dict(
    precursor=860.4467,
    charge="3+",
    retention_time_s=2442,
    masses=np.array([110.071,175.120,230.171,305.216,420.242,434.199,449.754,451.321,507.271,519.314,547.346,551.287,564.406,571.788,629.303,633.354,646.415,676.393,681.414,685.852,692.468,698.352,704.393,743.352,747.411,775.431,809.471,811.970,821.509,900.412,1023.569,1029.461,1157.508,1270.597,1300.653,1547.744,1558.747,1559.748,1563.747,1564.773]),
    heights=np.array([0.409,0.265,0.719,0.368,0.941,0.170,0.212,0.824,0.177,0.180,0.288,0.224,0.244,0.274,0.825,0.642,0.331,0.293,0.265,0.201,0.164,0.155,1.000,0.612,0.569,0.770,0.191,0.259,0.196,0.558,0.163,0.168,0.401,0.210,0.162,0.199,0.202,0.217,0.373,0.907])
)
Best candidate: [TMTpro]-ELVHDDEDIDWVQTEK[TMTpro] (prob. 99%)
Modified residues: a TMTpro tag on the N-terminus and a TMTpro tag on K16
Calculated monoisotopic mass: 2578.3048 Da
Error: +5.2 ppm
Explained intensity: 32%
Cleavages seen: 11 of 15
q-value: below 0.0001
Species: Mus musculus
Precursor neutral mass: 2578.318 Da
Peak annotations: 629.303 b8 2+, 451.321 y1, 743.352 b10 2+, 110.071 imm H, 305.216 cleaved tag, 646.415 b3, 547.346 b2, 571.788 b7 2+, 681.414 y3, 449.754 b5 2+, 685.852 b9 2+, 809.471 y4, 507.271 b6 2+
Probably co-isolated: [TMTpro]-DMFSDEQLK[TMTpro] (2+), giving 551.287 b2, 564.406 y2, 692.468 y3, 698.352 b3, 821.509 y4, 900.412 b5, 1023.569 y6, 1029.461 b6, 1270.597 b8

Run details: Organism: Mus musculus. The sample: material: medial prefrontal cortex. Peptides were produced with trypsin as the protease. Recorded on Orbitrap Fusion Lumos.